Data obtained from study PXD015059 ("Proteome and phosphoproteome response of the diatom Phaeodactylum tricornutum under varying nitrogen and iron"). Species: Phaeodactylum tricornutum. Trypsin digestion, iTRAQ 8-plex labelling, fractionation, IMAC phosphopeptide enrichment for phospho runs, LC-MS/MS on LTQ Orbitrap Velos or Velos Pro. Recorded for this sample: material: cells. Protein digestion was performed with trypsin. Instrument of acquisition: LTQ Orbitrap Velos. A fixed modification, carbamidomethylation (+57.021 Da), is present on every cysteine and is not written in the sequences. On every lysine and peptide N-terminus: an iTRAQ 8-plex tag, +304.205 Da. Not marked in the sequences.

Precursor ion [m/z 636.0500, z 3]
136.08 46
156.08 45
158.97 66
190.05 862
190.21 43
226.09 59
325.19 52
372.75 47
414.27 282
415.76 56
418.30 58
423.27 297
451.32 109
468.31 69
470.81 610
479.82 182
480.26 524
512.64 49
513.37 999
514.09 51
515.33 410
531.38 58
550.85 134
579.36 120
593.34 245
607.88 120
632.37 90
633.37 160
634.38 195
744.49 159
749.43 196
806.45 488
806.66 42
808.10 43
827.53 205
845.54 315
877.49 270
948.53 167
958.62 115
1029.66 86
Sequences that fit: {"LLGGVTIAAGGVLPNIH": "very strong"}
Mods: only the fixed ones | Chemical formula: C80[13C]7H148N23[15N]O23 | Theoretical neutral mass: 1905.1354 Da | Intensity explained: 49% | Bond coverage: 11 of 16 | Protein's organism: Phaeodactylum tricornutum | Precursor neutral mass: 1905.128 Da | Order taken from the database: G3-V5, G11-V12, P14-I16
Marked peaks: 156.08 = y1, 480.26 = y4, 593.34 = y5, 749.43 = y7, 806.45 = y8, 877.49 = y9, 948.53 = y10, 418.30 = b1, 531.38 = b2, 744.49 = b5, 845.54 = b6, 958.62 = b7, 1029.66 = b8, 513.37 = b2-H2O, 827.53 = b6-H2O, 325.19 = int(LPN)